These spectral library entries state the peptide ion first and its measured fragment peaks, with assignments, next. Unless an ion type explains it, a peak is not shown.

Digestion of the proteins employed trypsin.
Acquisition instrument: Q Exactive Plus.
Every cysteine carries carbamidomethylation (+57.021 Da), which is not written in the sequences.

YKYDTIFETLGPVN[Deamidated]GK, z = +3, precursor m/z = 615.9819
129.102 <49> <y1-H2O+>
130.086 <10> <y1-NH3+>
136.075 <42> <imm. Y>
147.112 <17> <y1+>
155.082 <7> <int. GP>
187.143 <25> <int. TI-CO>
204.134 <31> <y2+>
215.139 <10> <int. TI>
277.117 <21> <b4-NH3++>
319.160 <61> <y3+>
369.175 <20> <int. GPVN[Deamidated]>
515.282 <40> <y5+>
572.302 <100> <y6+>
671.296 <7> <b5+>
685.386 <25> <y7+>
784.387 <27> <b6+>
786.430 <21> <y8+>
931.452 <7> <b7+>
1143.535 <11> <b9-H2O+>
1161.544 <9> <b9+>
Match probability: 0.99

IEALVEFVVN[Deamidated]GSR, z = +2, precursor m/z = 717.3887
102.055 <6> <imm. E>
120.081 <32> <imm. F>
175.119 <24> <y1+>
215.138 <27> <a2+>
243.134 <63> <b2+>
314.173 <100> <b3+>
319.172 <50> <y3+>
342.204 <6> <int. LVE>
399.258 <8> <a4+>
413.240 <15> <int. EALV>
427.250 <22> <b4+>
434.199 <33> <y4+>
533.269 <34> <y5+>
632.334 <9> <y6+>
660.846 <34> <y12++>
779.404 <46> <y7+>
890.449 <6> <y8-H2O+>
908.447 <96> <y8+>
1007.517 <70> <y9+>
1120.592 <15> <y10+>
1191.640 <40> <y11+>
Match probability: 0.99